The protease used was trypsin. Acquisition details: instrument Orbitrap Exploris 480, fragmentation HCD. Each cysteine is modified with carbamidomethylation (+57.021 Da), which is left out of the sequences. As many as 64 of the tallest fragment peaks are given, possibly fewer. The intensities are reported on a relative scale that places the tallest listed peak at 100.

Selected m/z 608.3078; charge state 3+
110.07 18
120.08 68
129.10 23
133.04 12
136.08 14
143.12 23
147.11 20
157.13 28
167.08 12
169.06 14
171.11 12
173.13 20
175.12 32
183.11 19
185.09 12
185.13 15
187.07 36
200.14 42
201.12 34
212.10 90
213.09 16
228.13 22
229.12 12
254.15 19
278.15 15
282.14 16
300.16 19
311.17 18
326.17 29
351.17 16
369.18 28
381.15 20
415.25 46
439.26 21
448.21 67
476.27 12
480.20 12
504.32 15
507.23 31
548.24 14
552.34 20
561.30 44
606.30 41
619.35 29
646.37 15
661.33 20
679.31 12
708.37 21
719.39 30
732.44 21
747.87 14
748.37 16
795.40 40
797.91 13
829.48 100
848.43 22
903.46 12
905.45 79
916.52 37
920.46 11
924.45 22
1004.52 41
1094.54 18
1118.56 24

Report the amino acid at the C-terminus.
Arginine (R)

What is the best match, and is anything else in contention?
NLSDTVVGLESFIGSER (99%)

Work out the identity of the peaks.
imm(F) = 120.08, y4 = 448.21, y5 = 561.30, a2 = 200.14, y7 = 795.40, y1 = 175.12, y8 = 924.45, b2 = 228.13, y6 = 708.37, GLE internal = 300.16, y10 = 1094.54, GLE-18 internal = 282.14
Probable second peptide in the scan: RFDEILEASDGIMVAR (3+, m/z 607.98): y4 = 476.27, b4 = 548.24, y6 = 646.37, b5 = 661.33, y8 = 848.43, b7 = 903.46